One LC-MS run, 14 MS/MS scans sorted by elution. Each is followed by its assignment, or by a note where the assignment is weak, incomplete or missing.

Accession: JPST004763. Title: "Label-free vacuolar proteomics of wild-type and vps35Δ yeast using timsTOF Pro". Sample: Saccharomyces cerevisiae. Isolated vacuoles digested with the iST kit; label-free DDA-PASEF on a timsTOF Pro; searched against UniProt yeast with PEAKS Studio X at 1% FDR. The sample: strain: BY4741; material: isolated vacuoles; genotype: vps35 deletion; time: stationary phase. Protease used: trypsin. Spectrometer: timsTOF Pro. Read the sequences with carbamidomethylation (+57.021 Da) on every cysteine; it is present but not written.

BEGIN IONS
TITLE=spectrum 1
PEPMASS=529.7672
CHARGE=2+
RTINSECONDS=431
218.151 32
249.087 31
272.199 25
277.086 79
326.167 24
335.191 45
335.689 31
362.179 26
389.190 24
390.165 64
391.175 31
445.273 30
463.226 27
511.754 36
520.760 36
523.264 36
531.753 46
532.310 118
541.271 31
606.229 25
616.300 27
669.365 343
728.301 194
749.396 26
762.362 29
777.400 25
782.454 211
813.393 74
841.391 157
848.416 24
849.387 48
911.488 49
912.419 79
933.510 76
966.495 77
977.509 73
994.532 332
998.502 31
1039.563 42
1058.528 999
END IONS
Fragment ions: 218.15 y2+ +AK; 445.27 y4+ +NL; 532.31 y5+ +S; 669.37 y6+ +H; 335.19 y6++; 782.45 y7+ +I; 911.49 y8+ +E; 277.09 b2+ +M[Oxidation]E; 390.17 b3+ +I; 728.30 b6+ +HSN; 841.39 b7+ +L; 912.42 b8+ +A; 463.23 b4-CH4SO+; 249.09 a2+; 362.18 a3+; 813.39 a7+; 520.76 p-H2O++; 1058.53 p+
Proposed sequence: M[Oxidation]EIHSNLAK
ID confidence: firm

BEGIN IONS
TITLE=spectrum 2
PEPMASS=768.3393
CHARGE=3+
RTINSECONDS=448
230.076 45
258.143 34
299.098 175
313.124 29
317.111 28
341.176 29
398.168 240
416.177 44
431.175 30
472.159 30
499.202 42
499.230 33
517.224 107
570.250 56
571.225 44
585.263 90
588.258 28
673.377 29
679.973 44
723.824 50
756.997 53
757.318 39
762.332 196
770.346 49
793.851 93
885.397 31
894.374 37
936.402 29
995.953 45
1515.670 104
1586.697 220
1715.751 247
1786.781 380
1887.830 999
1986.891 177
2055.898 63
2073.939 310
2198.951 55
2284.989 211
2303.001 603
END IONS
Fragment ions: 585.26 y5+; 1515.67 y15+; 1586.70 y16+ +A; 793.85 y16++; 1715.75 y17+ +E; 1786.78 y18+ +A; 1887.83 y19+ +T; 1986.89 y20+ +V; 2073.94 y21+ +S; 230.08 b2+ +ND; 317.11 b3+ +S; 416.18 b4+ +V; 517.22 b5+ +T; 588.26 b6+ +A; 258.14 y2-H2O+; 431.18 y4-NH3+; 885.40 y18-NH3++; 2055.90 y21-H2O+; 299.10 b3-H2O+; 398.17 b4-H2O+; 570.25 b6-H2O+; 571.23 b6-NH3+; 770.35 b8-H2O+; 762.33 p-H2O+++; 2303.00 p+
Proposed sequence: NDSVTAEAAAQSGASKDDHGDEK
ID confidence: good

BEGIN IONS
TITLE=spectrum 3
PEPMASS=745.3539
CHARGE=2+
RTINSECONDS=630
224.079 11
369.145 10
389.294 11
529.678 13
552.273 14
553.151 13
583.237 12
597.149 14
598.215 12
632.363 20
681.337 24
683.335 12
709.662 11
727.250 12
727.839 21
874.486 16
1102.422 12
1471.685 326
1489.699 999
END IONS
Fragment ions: 632.36 y5+; 874.49 y7+ +EL; 552.27 y9++ +ND; 1102.42 b9+; 369.15 b3-H2O+; 598.22 b5-H2O+; 727.25 b6-H2O+; 1489.70 p+
Proposed sequence: EQENDELDELKK
ID confidence: good

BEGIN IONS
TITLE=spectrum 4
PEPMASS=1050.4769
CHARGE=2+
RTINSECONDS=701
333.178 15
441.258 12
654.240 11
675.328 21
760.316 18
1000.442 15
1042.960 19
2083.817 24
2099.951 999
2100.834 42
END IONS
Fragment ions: 333.18 y3+ +DAK; 675.33 y6+ +NDI; 1000.44 b9+; 2099.95 p+
Proposed sequence: FIAHADEESPDNVNDIDAK
ID confidence: tentative

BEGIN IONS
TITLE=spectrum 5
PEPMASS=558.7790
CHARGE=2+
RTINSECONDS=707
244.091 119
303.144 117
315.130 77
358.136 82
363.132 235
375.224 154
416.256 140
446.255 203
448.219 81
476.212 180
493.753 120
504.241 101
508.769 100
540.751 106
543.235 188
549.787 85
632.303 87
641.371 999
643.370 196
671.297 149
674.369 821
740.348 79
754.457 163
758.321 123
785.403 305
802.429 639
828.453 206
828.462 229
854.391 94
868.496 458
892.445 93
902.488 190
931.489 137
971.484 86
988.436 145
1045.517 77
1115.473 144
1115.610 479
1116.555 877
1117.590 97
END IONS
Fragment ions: 375.22 y3+ +DLK; 446.26 y4+ +A; 674.37 y6+ +DL; 802.43 y7+ +Q; 1045.52 y10+ +GGE; 315.13 b4+; 671.30 b7+ +QDL; 785.40 y7-NH3+; 1116.56 p+; 244.09 int. GGE
Proposed sequence: AGGEQDLADLK
ID confidence: firm

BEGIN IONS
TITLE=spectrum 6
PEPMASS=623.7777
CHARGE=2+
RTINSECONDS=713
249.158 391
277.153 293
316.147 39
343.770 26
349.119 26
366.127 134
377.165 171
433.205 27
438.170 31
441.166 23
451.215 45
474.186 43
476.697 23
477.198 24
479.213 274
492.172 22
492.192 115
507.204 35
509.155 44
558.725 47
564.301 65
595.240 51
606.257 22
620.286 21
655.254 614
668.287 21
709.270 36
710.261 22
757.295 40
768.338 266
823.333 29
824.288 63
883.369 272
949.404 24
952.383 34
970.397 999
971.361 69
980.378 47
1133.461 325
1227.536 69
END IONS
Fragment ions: 377.17 y3+ +DDK; 492.19 y4+ +D; 655.25 y5+ +Y; 768.34 y6+ +I; 883.37 y7+ +D; 970.40 y8+ +S; 1133.46 y9+ +Y; 277.15 b2+ +IY; 479.21 b4+ +SD; 474.19 y4-H2O+; 952.38 y8-H2O+; 476.70 y8-H2O++; 558.73 y9-NH3++; 249.16 a2+; 451.22 a4+; 316.15 int. SDI; 366.13 int. YSD; 507.20 int. DIYD; 477.20 y8-H2O++ iso1
Proposed sequence: IYSDIYDDDK
ID confidence: firm

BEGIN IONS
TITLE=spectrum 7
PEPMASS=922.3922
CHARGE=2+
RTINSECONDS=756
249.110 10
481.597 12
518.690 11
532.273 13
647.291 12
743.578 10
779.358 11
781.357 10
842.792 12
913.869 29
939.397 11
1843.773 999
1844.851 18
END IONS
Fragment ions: 532.27 y4+; 647.29 y5+ +D; 939.40 y7+ +EY; 913.87 p-NH3++; 1843.77 p+
Proposed sequence: HNYEFVDEYDQQEK
ID confidence: tentative

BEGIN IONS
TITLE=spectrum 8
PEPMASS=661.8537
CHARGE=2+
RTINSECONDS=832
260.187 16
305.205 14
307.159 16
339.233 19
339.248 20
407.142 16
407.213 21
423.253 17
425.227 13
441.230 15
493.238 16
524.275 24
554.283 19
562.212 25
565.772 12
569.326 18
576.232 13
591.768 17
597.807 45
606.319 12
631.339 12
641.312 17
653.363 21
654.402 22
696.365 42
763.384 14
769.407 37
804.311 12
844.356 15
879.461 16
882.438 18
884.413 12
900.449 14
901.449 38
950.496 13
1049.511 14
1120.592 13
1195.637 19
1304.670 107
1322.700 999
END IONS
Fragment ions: 423.25 y3+ +YLK; 597.81 y10++; 339.23 b3+ +KPL; 569.33 b5+ +TE; 769.41 b7+ +AE; 900.45 b8+ +M; 882.44 b8-H2O+; 1322.70 p+
Proposed sequence: KPLTEAEMYLK
ID confidence: good

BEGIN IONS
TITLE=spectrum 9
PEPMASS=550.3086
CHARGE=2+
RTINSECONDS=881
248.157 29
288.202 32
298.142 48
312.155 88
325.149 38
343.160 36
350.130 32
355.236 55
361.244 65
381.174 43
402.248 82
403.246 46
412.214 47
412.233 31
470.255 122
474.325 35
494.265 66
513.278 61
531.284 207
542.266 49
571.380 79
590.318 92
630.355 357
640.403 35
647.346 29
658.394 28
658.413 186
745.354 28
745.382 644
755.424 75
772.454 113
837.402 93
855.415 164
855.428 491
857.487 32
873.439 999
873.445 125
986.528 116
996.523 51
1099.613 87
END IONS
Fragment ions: 288.20 y2+ +LR; 402.25 y3+ +N; 531.28 y4+ +E; 630.36 y5+ +V; 745.38 y6+ +D; 873.45 y7+ +Q; 986.53 y8+ +L; 355.24 b3+ +LLQ; 470.26 b4+ +D; 513.28 y4-H2O+; 855.43 y7-H2O+; 1099.61 p+; 343.16 int. QDV
Proposed sequence: LLQDVENLR
ID confidence: firm

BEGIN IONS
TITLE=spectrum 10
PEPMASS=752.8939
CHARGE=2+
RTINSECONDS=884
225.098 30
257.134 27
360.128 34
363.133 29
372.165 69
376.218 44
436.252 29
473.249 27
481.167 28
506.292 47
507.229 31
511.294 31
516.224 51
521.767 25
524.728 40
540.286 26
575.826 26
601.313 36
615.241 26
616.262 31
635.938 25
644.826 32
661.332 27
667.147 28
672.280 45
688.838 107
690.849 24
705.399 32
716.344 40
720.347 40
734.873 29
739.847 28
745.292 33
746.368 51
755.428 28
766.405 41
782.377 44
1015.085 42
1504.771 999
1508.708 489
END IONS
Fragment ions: 376.22 y4+; 688.84 y12++; 782.38 b6+; 705.40 y7-H2O+; 1504.77 p+
Proposed sequence: KFDDLYPHLASAK
ID confidence: good

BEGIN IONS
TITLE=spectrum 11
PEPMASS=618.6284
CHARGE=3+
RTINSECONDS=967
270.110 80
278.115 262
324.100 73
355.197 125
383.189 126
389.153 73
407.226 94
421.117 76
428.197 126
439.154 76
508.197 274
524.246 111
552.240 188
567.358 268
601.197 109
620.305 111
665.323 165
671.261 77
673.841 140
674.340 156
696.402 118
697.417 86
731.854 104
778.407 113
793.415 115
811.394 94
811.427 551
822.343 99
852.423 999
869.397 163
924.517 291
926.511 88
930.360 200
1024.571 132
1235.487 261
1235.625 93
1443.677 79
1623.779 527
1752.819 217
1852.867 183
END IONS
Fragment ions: 567.36 y5+; 696.40 y6+ +E; 811.43 y7+ +D; 924.52 y8+ +L; 673.84 y11++ +YCV; 1623.78 y13+ +YN; 1752.82 y14+ +E; 508.20 b4+; 671.26 b5+ +Y; 930.36 b7+ +CV; 793.42 y7-H2O+; 665.32 y11-NH3++; 1443.68 y12-NH3+; 324.10 int. YC; 439.15 int. DEGH; 674.34 y11++ iso1
Proposed sequence: TEYNYCVLDEGHIIK
ID confidence: firm
Likely interfering peptide: DPGIPSNFPYK [z=2] - 270.11 b3+; 383.19 b4+; 407.23 y3+; 852.42 y7+

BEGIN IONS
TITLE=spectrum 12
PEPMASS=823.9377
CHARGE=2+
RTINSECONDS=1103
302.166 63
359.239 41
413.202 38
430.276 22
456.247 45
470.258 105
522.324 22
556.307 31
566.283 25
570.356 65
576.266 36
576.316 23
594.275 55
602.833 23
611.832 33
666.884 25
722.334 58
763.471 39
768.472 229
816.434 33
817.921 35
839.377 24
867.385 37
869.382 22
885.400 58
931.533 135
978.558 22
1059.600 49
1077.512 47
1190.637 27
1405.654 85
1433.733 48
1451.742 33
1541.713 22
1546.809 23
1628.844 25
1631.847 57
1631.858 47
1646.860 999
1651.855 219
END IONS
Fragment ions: 570.36 y5+; 1077.51 b9+; 1646.86 p+
Proposed sequence: KDEEVFTLDPIVNK
ID confidence: tentative

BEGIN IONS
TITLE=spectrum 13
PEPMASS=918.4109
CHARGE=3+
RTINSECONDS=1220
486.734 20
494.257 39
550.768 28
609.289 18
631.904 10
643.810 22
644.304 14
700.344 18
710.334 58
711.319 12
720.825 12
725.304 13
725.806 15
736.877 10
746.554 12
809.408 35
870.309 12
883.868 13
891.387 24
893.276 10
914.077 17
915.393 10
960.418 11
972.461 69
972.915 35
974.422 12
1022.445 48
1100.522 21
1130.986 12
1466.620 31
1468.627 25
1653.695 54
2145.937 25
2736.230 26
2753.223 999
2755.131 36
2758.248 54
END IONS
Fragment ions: 494.26 y4+; 609.29 y5+ +D; 710.33 y6+ +T; 809.41 y7+ +V; 972.46 y8+ +Y; 486.73 y8++; 1100.52 y9+ +Q; 550.77 y9++; 643.81 y10++ +W; 700.34 y11++ +L; 1653.70 b15+; 891.39 b16++ +Q; 972.92 b17++ +Y; 1022.45 b18++ +V; 725.30 b14-H2O++; 2753.22 p+; 725.81 b14-H2O++ iso1
Proposed sequence: DPESSEETHSGPTLWQYVTDPSYK
ID confidence: good

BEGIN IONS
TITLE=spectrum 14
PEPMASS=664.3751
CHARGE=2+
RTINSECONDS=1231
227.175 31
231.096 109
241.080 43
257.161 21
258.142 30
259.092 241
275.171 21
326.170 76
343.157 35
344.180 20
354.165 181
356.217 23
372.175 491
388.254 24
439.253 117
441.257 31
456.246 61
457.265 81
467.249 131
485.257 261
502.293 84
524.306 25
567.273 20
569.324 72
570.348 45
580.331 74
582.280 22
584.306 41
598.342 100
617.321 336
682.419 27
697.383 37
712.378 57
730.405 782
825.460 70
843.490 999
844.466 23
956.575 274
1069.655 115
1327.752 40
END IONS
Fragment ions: 275.17 y2+ +QK; 388.25 y3+ +L; 502.29 y4+ +N; 617.32 y5+ +D; 730.41 y6+ +L; 843.49 y7+ +I; 956.58 y8+ +I; 1069.66 y9+ +L; 259.09 b2+ +EE; 372.18 b3+ +L; 485.26 b4+ +I; 598.34 b5+ +I; 257.16 y2-H2O+; 258.14 y2-NH3+; 241.08 b2-H2O+; 354.17 b3-H2O+; 467.25 b4-H2O+; 580.33 b5-H2O+; 231.10 a2+; 344.18 a3+; 457.27 a4+; 570.35 a5+; 227.18 int. LI; 343.16 int. LDN; 356.22 int. ELI; 456.25 int. ILDN
Proposed sequence: EELIILDNLQK
ID confidence: firm